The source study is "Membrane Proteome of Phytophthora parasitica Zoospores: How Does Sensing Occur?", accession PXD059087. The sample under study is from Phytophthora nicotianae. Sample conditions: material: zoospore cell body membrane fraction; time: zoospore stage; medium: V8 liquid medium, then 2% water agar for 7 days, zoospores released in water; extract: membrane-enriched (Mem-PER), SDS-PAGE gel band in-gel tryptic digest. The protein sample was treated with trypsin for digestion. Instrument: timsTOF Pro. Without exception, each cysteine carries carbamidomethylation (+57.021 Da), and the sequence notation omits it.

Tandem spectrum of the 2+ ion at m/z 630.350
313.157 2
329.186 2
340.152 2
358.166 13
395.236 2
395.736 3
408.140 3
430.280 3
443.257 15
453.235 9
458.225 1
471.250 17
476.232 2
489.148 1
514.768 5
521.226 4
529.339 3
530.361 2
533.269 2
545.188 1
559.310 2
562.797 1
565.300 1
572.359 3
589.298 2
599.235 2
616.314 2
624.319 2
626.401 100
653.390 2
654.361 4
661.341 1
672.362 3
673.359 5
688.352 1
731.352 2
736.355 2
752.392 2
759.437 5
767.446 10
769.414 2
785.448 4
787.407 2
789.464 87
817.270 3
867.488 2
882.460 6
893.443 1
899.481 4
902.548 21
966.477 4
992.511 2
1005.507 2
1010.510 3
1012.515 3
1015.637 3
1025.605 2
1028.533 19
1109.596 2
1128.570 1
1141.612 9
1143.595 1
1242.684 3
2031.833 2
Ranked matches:
- EDLIYPVVVGR	0.99
Molecular formula: C58H94N14O17 | Matched intensity: 64% | Backbone bonds with an ion: 6 of 10 | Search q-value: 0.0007 | Observed mass: 1258.685 Da | Stretches of unproven order: E1-D2, V8-R11
Assignments: y4 430.28; y5 529.34; y6 626.40; y7 789.46; y7(2+) 395.24; y8 902.55; y9 1015.64; b3 358.17; b4 471.25; b6 731.35; y8-17(2+) 443.26; b3-18 340.15; b4-18 453.24